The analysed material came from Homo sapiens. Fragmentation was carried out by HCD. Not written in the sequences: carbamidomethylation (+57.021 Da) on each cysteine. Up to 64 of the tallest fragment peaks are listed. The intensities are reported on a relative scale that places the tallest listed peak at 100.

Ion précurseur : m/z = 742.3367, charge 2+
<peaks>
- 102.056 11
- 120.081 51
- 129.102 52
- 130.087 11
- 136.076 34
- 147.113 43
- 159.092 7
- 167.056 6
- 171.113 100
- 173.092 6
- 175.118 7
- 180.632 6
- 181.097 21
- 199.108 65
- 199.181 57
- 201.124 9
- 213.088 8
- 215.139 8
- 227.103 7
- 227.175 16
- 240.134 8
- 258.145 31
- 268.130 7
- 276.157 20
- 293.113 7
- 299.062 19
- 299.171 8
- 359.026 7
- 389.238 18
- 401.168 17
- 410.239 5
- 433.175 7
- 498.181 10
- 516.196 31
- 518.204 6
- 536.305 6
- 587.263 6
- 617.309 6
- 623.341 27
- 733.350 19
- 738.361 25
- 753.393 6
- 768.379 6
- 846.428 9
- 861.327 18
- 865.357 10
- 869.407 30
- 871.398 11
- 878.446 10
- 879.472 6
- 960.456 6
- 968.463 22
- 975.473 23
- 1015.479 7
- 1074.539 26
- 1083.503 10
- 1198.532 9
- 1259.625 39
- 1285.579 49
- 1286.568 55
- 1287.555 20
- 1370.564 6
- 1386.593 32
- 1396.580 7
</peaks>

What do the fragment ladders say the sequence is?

Neutral precursor mass: 1482.659 Da, from m/z 742.3367 at charge 2+.

Beginning at water plus a proton (19.018), read the y ions from the C-terminus:
y1 147.113: +128.095 = K
y2 276.157: +129.044 = E
y3 389.238: +113.081 = L/I
y4 536.305: +147.067 = F
y5 623.341: +87.036 = S
y6 738.361: +115.020 = D
y7 869.407: +131.046 = M
y8 968.463: +99.056 = V
y9 1083.503: +115.040 = D
y10 1198.532: +115.029 = D
y11 1285.579: +87.047 = S
From the last y ion to the whole peptide (MH+): 198.09 = a gap that could be P + T

b series | from N-terminus | start H+ (1.007):
b2 199.108: +198.101 = a gap that could be P + T
b4 401.168: +202.060 = a gap that could be A + M, or D + S
b5 516.196: +115.028 = D
b? 861.327: +345.131 = an unread stretch

Sequence with mass gaps: <gap 198.101>SDDVMDSFLEK. Each L may be isoleucine.

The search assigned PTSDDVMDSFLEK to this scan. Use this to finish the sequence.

The gap of 198.101 is PT, calculated 198.100.
Whole peptide: calculated 1482.655 Da, measured 1482.659.

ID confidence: 0.99
Explained peaks: 147.113 (y1+) | 276.157 (y2+) | 389.238 (y3+) | 536.305 (y4+) | 623.341 (y5+) | 738.361 (y6+) | 869.407 (y7+) | 968.463 (y8+) | 1083.503 (y9+) | 1198.532 (y10+) | 1285.579 (y11+) | 1386.593 (y12+) | 199.108 (b2+) | 401.168 (b4+) | 516.196 (b5+) | 861.327 (b8+) | 129.102 (y1-H2O+) | 130.087 (y1-NH3+) | 181.097 (b2-H2O+) | 268.130 (b3-H2O+) | 498.181 (b5-H2O+) | 171.113 (a2+) | 258.145 (a3+) | 433.175 (internal VMDS) | 102.056 (Imm-E) | 120.081 (Imm-F)